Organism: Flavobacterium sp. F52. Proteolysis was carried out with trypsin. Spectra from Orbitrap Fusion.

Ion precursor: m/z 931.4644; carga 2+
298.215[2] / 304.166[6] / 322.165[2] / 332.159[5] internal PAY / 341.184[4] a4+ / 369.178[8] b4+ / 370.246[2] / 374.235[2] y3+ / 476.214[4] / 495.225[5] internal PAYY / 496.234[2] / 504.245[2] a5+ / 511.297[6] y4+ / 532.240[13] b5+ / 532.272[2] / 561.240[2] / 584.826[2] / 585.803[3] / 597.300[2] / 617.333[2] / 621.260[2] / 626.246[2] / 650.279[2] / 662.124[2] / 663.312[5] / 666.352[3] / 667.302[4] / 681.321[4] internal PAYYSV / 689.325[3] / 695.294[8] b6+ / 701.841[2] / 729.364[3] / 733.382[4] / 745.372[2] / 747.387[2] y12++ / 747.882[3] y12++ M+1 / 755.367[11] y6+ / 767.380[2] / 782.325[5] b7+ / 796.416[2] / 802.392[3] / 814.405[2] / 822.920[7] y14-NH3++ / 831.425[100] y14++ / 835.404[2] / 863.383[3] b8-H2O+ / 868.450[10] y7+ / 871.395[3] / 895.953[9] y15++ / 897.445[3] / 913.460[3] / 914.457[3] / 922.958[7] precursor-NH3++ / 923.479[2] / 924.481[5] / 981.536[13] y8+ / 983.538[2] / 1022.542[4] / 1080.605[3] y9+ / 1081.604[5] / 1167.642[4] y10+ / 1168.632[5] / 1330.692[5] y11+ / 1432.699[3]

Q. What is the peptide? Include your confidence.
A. AEPAYYSVLLEDHNIK, 0.99

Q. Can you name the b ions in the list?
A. b4, b5, b6 and b7.

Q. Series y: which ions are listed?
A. y3, y4, y6, y7, y8, y9, y10, y11, y12, y14 and y15.

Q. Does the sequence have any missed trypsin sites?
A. None present.